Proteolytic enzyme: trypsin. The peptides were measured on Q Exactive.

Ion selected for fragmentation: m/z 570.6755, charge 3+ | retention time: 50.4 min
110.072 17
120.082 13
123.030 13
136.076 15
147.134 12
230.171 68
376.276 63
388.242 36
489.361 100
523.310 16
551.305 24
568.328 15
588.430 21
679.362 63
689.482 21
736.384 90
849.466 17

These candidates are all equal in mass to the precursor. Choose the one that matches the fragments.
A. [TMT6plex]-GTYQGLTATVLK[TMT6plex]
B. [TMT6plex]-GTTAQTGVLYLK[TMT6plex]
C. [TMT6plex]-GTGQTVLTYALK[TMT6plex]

Best fit: A
b and y ions matched: 9 for A, 3 for B and 3 for C.

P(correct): 99%
Fragment assignments: 136.076 = Y immonium, 230.171 = whole tag, 376.276 = y1, 388.242 = b2, 489.361 = y2, 523.310 = a3, 551.305 = b3, 588.430 = y3, 679.362 = b4, 689.482 = y4, 736.384 = b5, 849.466 = b6